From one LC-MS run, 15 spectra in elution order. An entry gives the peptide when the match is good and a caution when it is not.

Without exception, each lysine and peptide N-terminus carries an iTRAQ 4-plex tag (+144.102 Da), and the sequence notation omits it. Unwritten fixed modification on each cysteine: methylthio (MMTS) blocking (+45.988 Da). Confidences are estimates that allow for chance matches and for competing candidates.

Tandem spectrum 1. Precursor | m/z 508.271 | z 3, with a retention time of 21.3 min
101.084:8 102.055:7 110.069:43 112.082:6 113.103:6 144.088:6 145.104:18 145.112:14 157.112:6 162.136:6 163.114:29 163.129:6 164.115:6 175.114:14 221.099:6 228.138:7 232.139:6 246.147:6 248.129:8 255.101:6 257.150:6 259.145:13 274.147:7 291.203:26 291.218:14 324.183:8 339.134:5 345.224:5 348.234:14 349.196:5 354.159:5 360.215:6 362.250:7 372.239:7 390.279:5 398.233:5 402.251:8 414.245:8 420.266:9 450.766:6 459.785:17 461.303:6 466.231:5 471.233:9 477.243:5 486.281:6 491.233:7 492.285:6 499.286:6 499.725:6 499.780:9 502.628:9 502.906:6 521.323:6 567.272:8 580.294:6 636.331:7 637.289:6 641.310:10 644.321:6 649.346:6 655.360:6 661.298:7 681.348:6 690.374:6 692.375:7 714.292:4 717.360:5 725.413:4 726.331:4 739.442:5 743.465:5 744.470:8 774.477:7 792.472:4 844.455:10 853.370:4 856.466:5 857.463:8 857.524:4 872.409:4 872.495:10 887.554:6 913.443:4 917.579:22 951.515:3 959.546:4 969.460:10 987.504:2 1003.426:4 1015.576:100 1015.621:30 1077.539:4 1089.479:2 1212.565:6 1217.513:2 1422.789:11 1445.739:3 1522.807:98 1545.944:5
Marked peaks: -
Peptide: no peptide assigned

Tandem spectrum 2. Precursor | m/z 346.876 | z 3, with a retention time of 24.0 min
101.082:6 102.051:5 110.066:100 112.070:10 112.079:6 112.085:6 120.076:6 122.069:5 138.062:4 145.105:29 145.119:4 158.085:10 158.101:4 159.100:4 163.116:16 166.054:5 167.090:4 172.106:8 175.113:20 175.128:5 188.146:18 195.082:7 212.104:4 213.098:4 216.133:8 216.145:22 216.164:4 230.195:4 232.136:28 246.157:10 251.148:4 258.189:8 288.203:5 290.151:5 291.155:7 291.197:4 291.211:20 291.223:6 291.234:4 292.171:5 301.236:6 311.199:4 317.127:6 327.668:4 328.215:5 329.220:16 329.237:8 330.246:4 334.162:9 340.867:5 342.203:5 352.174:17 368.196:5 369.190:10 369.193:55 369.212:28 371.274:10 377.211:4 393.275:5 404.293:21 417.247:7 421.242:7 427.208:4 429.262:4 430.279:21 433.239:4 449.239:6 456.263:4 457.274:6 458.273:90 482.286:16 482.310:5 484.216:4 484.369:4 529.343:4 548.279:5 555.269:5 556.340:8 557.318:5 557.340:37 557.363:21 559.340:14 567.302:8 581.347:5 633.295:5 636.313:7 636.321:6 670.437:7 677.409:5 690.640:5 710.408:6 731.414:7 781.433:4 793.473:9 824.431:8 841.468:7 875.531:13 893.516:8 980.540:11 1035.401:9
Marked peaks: 112.085 = R-NH3 immonium | 216.145 = b1 | 301.236 = a2 | 342.203 = internal LEV | 352.174 = y3-NH3 | 369.193 = y3 | 430.279 = a3 | 458.273 = b3 | 482.286 = y4 | 529.343 = a4 | 557.340 = b4 | 581.347 = y5 | 670.437 = b5 | 710.408 = y6
Peptide: ALEVIHGR
Confidence: uncertain, 55%

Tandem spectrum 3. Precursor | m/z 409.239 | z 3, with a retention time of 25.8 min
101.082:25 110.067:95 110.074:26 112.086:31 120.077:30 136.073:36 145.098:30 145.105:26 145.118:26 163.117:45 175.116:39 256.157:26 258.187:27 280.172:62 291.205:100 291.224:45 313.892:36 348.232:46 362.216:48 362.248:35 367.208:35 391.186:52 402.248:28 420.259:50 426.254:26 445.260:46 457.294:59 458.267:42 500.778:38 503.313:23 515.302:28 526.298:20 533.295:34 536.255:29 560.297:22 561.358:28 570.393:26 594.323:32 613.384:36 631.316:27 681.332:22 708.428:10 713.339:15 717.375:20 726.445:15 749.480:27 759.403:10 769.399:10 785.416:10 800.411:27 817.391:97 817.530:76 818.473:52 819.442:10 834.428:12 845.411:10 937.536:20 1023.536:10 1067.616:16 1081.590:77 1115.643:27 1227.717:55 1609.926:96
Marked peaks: -
Peptide: not identified

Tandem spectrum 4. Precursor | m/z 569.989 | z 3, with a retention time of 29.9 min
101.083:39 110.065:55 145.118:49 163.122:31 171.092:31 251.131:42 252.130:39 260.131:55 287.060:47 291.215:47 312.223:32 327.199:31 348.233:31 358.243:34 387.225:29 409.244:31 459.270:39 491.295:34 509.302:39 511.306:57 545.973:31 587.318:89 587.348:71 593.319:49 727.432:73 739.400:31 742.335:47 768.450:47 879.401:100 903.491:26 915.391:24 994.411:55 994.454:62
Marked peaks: -
Peptide: no confident match

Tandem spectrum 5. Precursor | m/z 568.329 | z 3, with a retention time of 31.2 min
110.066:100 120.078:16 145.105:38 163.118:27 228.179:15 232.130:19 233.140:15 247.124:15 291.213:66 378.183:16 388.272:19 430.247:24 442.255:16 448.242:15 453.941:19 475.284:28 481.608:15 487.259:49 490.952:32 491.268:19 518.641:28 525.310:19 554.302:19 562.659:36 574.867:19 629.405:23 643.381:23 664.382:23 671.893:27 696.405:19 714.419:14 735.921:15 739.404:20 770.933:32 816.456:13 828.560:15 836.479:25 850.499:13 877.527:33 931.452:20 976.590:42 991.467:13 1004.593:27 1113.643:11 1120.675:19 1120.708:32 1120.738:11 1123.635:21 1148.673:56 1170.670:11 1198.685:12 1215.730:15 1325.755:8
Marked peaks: -
Peptide: no confident match

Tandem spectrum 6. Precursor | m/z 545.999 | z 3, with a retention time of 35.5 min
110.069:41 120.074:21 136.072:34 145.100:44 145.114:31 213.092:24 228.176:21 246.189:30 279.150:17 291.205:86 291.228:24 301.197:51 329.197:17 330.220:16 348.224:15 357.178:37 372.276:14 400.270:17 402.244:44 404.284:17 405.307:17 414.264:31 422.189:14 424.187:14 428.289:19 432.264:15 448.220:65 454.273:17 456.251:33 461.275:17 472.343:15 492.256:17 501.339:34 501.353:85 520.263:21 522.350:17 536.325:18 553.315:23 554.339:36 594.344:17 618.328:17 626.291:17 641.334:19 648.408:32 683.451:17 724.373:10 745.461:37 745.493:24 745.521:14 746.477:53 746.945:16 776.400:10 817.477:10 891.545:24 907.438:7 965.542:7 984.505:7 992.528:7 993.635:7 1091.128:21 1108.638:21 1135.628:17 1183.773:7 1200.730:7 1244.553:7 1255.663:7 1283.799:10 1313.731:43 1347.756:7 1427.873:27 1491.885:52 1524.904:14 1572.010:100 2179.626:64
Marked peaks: 456.251 = b3-CH4SO | 492.256 = a3 | 501.353 = y3 | 520.263 = b3 | 648.408 = y4 | 745.461 = y5 | 1135.628 = b7
Peptide: M(ox)EVVKPFPLK
Confidence: outside chance, 30%

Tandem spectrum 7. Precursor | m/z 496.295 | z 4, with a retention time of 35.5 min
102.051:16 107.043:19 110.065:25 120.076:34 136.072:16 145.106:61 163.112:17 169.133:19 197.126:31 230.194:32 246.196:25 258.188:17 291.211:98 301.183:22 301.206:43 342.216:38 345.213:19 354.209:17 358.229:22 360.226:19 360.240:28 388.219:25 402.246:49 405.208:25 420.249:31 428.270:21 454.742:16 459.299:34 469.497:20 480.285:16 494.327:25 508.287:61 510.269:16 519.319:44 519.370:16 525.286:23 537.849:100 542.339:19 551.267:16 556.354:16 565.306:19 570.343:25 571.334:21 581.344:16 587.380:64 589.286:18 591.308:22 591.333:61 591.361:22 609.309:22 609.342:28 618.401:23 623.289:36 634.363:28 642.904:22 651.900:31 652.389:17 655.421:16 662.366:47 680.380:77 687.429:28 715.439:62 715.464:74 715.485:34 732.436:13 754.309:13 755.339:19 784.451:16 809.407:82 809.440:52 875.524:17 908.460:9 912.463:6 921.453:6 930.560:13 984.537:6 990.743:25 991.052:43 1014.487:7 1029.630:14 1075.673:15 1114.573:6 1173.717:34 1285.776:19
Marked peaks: -
Peptide: unidentified

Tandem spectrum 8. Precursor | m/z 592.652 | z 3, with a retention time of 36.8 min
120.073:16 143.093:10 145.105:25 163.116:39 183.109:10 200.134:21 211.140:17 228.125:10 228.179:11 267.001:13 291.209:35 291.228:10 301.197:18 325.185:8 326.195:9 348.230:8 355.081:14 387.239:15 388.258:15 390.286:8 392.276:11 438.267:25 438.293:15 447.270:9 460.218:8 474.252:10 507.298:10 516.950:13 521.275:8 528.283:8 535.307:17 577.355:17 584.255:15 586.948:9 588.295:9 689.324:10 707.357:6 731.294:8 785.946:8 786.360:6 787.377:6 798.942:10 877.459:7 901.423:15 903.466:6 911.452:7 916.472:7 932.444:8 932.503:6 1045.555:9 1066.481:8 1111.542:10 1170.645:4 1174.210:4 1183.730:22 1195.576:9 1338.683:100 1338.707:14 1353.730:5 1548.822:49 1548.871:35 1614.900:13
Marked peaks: -
Peptide: not identified

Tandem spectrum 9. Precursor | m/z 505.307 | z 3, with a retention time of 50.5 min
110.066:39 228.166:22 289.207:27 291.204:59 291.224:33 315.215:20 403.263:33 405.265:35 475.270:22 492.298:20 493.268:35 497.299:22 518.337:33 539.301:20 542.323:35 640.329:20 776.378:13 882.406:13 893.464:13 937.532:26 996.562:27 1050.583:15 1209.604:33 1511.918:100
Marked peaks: 405.265 = b2 | 518.337 = y4 | 542.323 = b3 | 996.562 = b8
Peptide: FIHLAGNVLGGK
Confidence: uncertain, 40%

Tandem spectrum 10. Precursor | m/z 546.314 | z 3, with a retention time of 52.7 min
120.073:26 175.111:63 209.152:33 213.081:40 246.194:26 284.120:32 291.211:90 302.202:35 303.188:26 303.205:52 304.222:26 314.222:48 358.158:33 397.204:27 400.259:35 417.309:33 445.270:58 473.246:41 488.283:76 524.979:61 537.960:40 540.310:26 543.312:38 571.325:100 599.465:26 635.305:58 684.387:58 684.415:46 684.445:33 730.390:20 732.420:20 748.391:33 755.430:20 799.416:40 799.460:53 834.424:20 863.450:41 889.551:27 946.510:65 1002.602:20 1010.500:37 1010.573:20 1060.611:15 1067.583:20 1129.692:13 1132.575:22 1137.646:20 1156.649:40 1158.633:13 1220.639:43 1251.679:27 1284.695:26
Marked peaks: -
Peptide: unidentified

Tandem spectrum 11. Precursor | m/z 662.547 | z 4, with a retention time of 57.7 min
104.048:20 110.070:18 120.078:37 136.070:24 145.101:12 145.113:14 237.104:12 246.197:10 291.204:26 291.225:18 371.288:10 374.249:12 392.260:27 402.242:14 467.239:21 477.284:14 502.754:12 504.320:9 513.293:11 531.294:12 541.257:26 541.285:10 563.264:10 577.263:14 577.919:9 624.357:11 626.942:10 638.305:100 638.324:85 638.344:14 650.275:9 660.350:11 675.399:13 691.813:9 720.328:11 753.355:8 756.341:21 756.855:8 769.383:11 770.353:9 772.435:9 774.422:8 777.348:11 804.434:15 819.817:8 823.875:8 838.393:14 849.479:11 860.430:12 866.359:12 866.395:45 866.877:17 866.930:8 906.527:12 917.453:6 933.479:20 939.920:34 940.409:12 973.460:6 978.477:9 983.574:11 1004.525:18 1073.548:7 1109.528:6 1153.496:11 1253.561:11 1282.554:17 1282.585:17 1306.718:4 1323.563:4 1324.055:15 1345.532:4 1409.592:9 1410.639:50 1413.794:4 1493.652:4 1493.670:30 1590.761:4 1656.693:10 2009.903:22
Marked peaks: -
Peptide: no reliable match

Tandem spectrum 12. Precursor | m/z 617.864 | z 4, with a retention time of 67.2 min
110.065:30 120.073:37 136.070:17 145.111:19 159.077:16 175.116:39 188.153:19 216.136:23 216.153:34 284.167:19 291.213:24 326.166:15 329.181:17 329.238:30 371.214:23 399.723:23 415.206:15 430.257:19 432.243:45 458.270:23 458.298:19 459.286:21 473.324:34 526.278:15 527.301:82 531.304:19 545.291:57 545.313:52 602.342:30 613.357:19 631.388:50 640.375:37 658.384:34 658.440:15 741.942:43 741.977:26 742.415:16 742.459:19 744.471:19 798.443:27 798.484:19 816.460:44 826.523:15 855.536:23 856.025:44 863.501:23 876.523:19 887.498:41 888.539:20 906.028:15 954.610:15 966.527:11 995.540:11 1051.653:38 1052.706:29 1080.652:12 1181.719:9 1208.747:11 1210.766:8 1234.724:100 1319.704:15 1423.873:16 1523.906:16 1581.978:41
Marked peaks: 145.111 = whole tag | 291.213 = y1 | 430.257 = b2 | 458.270 = b6 2+ | 545.291 = b3 | 613.357 = prec-H2O 4+ | 658.384 = b4 | 741.942 = b11 2+ | 798.484 = b12 2+ | 863.501 = b13-NH3 2+
Peptide: VWDLRTARNILIFQGHIK
Confidence: uncertain, 60%

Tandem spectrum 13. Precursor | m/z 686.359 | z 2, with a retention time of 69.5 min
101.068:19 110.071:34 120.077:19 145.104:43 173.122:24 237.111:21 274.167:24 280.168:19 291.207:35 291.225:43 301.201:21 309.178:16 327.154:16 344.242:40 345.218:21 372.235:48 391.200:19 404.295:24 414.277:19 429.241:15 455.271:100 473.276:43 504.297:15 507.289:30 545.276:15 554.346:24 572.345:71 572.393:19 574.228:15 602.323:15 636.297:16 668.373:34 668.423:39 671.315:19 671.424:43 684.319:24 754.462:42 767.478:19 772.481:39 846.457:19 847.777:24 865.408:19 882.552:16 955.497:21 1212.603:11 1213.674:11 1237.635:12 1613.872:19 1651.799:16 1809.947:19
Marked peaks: -
Peptide: no reliable match

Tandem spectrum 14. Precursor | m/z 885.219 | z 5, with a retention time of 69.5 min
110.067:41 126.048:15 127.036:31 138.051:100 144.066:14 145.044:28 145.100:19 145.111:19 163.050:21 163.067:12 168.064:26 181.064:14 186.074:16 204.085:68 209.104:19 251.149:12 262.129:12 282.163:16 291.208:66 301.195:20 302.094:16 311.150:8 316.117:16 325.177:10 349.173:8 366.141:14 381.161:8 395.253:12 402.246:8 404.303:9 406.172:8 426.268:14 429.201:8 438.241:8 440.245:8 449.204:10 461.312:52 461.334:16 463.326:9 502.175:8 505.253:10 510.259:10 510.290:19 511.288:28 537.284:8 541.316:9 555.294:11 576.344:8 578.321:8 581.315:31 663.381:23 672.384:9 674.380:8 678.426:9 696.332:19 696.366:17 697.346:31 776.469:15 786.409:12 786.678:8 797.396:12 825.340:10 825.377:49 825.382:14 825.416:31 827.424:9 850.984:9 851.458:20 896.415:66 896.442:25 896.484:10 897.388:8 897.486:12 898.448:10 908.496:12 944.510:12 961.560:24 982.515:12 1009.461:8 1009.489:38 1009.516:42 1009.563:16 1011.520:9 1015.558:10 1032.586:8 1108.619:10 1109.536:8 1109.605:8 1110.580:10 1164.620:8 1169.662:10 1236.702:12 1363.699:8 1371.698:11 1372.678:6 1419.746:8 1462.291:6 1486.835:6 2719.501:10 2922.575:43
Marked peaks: -
Peptide: no peptide assigned

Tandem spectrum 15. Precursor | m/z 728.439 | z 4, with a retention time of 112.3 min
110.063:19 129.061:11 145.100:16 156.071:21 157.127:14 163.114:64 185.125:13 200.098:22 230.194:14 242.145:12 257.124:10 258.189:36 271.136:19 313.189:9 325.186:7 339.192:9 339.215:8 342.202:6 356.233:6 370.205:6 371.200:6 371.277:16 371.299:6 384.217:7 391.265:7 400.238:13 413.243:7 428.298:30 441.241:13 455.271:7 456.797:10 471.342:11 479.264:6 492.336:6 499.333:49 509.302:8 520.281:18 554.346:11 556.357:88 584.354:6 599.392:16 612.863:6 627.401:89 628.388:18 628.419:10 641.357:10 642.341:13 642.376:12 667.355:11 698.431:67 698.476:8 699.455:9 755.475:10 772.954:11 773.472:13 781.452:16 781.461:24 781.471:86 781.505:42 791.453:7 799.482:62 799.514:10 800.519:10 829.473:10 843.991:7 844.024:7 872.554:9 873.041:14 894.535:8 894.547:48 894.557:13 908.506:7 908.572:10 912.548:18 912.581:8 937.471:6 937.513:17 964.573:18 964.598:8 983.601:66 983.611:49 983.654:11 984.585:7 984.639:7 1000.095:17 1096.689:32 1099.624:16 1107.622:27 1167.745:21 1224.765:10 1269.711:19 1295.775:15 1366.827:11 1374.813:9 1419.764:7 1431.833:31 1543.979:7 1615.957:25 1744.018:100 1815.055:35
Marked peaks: -
Peptide: unidentified

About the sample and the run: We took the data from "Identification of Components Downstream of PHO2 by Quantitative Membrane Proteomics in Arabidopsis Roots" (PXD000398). This sample is of Arabidopsis thaliana origin. Recorded for this sample: material: root; fraction: SCX fraction 48. Digested with trypsin. Data were collected on TripleTOF 5600.